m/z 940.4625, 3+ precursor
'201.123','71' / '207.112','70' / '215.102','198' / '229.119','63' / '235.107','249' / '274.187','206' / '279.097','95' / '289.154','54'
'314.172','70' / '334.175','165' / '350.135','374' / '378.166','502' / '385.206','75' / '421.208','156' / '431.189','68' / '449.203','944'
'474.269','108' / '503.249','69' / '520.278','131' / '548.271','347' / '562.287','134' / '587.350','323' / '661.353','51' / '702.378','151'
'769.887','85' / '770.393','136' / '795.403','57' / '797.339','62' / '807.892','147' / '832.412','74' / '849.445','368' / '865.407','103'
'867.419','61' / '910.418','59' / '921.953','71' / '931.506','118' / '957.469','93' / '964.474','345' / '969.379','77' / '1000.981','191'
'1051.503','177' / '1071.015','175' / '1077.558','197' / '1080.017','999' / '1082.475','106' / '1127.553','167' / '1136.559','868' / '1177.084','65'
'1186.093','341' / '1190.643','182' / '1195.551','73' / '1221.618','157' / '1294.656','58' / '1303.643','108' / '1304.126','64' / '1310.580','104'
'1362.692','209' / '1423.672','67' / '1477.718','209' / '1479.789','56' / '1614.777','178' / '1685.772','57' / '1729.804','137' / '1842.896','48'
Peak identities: y_2 +VR 274.187, y_4 +AE 474.269, y_5 +L 587.350, y_6 +D 702.378, y_7 +F 849.445, y_8 +D 964.474, y_9 +L 1077.558, y_10 +L 1190.643, y_12 +GD 1362.692, y_13 +D 1477.718, y_14 +H 1614.777, y_14^2 807.892, y_15 +D 1729.804, y_15^2 865.407, y_16 +L 1842.896, y_16^2 921.953, y_17^2 +A 957.469, y_18^2 +S 1000.981, y_19^2 +T 1051.503, y_20^2 +G 1080.017, y_21^2 +I 1136.559, y_22^2 +V 1186.093, y_23^2 +A 1221.618, b_2 +VD 215.102, b_3 +Y 378.166, b_4 +A 449.203, b_5 +V 548.271, b_6 +I 661.353, y_7-17 832.412, y_20-18^2 1071.015, y_21-18^2 1127.553, y_22-18^2 1177.084, b_4-18 431.189, a_4 421.208, a_5 520.278, int. LD-28 201.123, int. YA-28 207.112, int. LD 229.119, int. YA 235.107, int. DY 279.097, int. LAE 314.172, int. YAV 334.175, int. DYA 350.135
Best match: VDYAVIGTSALDHDGDLLDFDLAEVR
Confidence: 0.99
Formula: C124H191N31O44
Precursor error: -0.2 ppm
Backbone bonds with an ion: 21 of 25
Protein: Transcriptional regulator, DeoR family (Pden_2619, A1B5B2)
Location: 165-190
Precursor neutral mass: 2818.366 Da

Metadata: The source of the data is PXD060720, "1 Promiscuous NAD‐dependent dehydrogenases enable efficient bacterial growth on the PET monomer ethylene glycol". Taxonomy: Paracoccus denitrificans SD1. Conditions of this sample: material: cells. Enzyme: trypsin. Fragment spectra were generated by HCD and measured on Orbitrap Exploris 480.